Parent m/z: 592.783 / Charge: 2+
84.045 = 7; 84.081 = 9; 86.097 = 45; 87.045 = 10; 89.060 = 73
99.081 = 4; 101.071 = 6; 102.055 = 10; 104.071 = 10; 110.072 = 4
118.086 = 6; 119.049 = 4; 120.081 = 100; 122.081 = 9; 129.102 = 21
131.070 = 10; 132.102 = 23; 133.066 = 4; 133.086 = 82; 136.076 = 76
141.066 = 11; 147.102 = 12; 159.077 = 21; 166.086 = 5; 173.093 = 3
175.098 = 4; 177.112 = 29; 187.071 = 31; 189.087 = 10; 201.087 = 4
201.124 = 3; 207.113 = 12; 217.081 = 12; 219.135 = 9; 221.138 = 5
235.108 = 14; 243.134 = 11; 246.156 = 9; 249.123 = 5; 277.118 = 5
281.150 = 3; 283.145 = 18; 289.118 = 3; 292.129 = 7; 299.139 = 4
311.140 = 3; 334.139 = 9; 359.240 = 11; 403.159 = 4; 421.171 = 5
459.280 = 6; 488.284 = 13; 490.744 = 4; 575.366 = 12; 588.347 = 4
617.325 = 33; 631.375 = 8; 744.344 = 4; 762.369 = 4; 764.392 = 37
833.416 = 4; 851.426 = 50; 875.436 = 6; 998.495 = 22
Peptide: GEFSFEEIRA
Match confidence: 0.99
Calculated monoisotopic mass: 1183.5510 Da
Intensity explained: 41%
Cleavages seen: 7 of 9
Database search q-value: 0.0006
Order not fixed by the main ion series: G1-E2, R9-A10
Ion assignments:
84.045,Imm-E-H2O
86.097,Imm-L/I
102.055,Imm-E
120.081,Imm-F
159.077,a2
187.071,b2
246.156,y2
334.139,b3
359.240,y3
403.159,b4-H2O
421.171,b4
488.284,y4
490.744,y8-H2O++
617.325,y5
764.392,y6
833.416,y7-H2O
851.426,y7
998.495,y8

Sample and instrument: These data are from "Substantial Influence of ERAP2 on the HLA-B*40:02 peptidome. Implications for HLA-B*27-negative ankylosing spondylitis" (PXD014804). The sample was taken from Homo sapiens. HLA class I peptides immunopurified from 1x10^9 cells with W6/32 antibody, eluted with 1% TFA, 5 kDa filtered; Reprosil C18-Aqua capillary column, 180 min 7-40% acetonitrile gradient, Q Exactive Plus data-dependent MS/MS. Sample conditions: strain: HMy2.C1R transfected with HLA-B*40:02; material: B lymphoblastoid cells; extract: HLA class I-bound peptides (W6/32 immunoaffinity, acid elution). Peptides analyzed as is, no protease digest. Fragmentation was done with HCD.